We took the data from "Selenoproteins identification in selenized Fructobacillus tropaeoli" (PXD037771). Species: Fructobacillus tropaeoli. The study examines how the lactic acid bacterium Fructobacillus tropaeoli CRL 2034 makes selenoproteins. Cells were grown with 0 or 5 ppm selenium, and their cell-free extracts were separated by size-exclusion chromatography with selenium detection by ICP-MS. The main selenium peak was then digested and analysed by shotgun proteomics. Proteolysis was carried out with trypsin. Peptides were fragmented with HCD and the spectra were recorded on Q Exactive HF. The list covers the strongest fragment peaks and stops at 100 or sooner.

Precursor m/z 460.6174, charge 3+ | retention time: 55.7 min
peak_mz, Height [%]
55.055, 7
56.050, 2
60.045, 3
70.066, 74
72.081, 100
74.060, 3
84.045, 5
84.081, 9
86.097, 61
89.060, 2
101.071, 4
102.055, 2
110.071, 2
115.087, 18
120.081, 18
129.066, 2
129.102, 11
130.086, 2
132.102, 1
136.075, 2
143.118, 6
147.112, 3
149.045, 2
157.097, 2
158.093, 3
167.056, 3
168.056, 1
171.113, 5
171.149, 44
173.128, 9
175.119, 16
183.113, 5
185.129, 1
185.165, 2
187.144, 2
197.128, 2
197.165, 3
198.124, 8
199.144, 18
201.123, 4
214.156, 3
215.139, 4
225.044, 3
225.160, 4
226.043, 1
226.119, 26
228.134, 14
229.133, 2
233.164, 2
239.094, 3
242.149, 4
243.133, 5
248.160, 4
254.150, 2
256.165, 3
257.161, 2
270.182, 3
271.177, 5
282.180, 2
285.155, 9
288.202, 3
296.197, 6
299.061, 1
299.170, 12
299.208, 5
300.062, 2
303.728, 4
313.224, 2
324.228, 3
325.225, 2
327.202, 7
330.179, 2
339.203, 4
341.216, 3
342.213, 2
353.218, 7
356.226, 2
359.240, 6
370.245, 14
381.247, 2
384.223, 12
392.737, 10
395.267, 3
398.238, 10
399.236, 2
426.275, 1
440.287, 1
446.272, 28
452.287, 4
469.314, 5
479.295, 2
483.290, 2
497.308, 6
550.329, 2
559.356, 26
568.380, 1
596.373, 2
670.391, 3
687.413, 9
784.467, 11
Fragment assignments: 175.12 y1 +R, 288.20 y2 +I, 359.24 y3 +A, 446.27 y4 +S, 559.36 y5 +L, 687.41 y6 +Q, 784.47 y7 +P, 392.74 y7^2, 199.14 b2 +VV, 270.18 b3 +A, 327.20 b4 +G, 440.29 b5 +I, 497.31 b6 +G, 596.37 b7 +V, 158.09 y1-17, 271.18 y2-17, 342.21 y3-17, 670.39 y6-17, 384.22 y7-17^2, 479.30 b6-18, 171.15 a2, 299.21 a4, 469.31 a6, 568.38 a7, 129.07 int(AG), 129.10 int(GV-28), 143.12 int(VA-28), 157.10 int(GV), 171.11 int(VA), 173.13 int(LS-28), 183.11 int(LS-18), 185.13 int(AI), 197.13 int(VP), 198.12 int(PQ-28), 201.12 int(LS), 214.16 int(QL-28), 226.12 int(PQ), 228.13 int(VAG), 242.15 int(QL), 254.15 int(GVP), 299.17 int(AGIG), 339.20 int(PQL), 341.22 int(VAGI), 60.05 S immonium, 70.07 P immonium, 72.08 V immonium, 84.05 Q-17 immonium, 86.10 L/I immonium, 101.07 Q immonium
Putative peptide: VVAGIGVPQLSAIR 99%
Mods: none | Molecular formula: C62H110N18O17 | Mass error: +0.5 ppm | Matched intensity: 75% | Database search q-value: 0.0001 | Precursor neutral mass: 1378.830 Da | Stretches of unproven order: none